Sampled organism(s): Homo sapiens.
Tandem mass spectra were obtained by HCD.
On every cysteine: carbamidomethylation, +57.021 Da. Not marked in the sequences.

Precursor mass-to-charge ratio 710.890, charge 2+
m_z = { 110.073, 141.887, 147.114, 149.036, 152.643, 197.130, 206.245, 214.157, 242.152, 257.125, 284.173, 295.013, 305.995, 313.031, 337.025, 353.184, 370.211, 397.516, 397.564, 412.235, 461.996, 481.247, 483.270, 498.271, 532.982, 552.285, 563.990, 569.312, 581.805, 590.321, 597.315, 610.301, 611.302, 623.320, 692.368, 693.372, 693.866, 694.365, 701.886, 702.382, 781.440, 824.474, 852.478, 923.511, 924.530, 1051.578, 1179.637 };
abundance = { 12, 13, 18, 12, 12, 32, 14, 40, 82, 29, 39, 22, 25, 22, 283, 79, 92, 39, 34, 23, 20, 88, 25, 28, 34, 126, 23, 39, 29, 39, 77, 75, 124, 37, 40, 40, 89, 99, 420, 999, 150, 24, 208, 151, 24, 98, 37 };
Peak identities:
y1 147.11
y2 284.17
y3 412.24
y4 483.27
y5 597.32
y7 781.44
y8 852.48
y9 923.51
y10 1051.58
y11 1179.64
y11 2+ 590.32
b2 242.15
b3 370.21
b4 498.27
b5 569.31
b8 824.47
y11-NH3 2+ 581.81
b3-NH3 353.18
b4-NH3 481.25
b5-NH3 552.29
b6-NH3 623.32
b7-H2O 693.37
b7-NH3 694.37
a2 214.16
precursor-H2O 2+ 701.89
precursor-NH3 2+ 702.38
internal-QQ 257.13
imm H 110.07
First choice: QLQQAAALNAQHK
Reliability: high
Elemental formula: C60H101N21O19
Protein match: Splicing factor ESS-2 homolog (ESS2, Q96DF8)
Residues: 264-276
Protein's organism: Homo sapiens